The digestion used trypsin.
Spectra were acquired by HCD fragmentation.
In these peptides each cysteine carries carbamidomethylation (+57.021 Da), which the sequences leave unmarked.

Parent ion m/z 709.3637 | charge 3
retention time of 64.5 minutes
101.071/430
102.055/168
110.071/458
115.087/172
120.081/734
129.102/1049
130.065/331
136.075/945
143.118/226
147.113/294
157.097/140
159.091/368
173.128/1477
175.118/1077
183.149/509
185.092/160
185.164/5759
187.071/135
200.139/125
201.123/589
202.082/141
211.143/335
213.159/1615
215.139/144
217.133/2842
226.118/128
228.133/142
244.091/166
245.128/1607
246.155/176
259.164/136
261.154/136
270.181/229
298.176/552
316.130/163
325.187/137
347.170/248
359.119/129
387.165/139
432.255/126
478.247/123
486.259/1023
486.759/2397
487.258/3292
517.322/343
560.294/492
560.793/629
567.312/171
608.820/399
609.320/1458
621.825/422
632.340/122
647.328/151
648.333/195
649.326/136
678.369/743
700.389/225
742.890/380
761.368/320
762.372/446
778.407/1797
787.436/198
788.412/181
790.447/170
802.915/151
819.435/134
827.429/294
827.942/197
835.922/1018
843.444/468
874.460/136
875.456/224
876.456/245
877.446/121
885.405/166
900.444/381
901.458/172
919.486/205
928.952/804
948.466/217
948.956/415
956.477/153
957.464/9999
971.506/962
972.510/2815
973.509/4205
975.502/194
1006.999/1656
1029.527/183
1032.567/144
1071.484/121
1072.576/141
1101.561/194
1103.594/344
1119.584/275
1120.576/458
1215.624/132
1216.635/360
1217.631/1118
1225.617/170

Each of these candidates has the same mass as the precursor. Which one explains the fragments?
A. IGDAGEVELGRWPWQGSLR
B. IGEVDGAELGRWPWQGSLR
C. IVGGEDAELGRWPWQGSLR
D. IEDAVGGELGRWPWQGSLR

Candidate C.

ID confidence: 0.99
Peak labels:
y1 175.118
y4 432.255
y7 843.444
y8 1029.527
y10²⁺ 621.825
y11²⁺ 678.369
y12²⁺ 742.890
y13²⁺ 778.407
y14²⁺ 835.922
y15²⁺ 900.444
y16²⁺ 928.952
y17²⁺ 957.464
y18²⁺ 1006.999
b2 213.159
b3 270.181
y10-NH3 1225.617
y17-H2O²⁺ 948.466
y17-NH3²⁺ 948.956
a2 185.164
int(VG-CO) 129.102
int(VG) 157.097
int(SL-CO) 173.128
int(GE) 187.071
int(SL) 201.123
int(GGE) 244.091
int(GGED) 359.119
imm Q 101.071
imm E 102.055
imm W 159.091